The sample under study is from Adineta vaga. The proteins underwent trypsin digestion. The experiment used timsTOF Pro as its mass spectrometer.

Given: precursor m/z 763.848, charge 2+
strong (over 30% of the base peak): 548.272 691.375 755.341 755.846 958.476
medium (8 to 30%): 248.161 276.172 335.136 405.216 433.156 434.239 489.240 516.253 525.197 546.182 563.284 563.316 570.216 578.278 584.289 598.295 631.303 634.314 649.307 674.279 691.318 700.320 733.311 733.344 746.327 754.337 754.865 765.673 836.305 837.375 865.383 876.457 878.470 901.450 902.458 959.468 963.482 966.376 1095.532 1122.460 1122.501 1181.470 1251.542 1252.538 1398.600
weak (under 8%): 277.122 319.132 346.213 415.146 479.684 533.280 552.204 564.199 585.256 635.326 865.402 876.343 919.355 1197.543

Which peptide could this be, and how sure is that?
  KFEQEAC(cam)AEWTK (99%)

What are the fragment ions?
y2 (248.161) | b2 (276.172) | b3 (405.216) | y3 (434.239) | b4-NH3 (516.253) | b4 (533.280) | y4 (563.284) | y5 (634.314) | b6 (733.344) | p-NH3(2+) (755.341) | y7 (865.383) | b7-NH3 (876.343) | y9 (1122.501) | y10 (1251.542) | y10 13C (1252.538) | y11 (1398.600)
Likely interfering peptide: ETSDHGPINTWDR [z=2] - b4 (433.156) | b5 (570.216) | y5 (691.318) | b8 (837.375) | y7 (901.450) | y8 (958.476) | y9 (1095.532)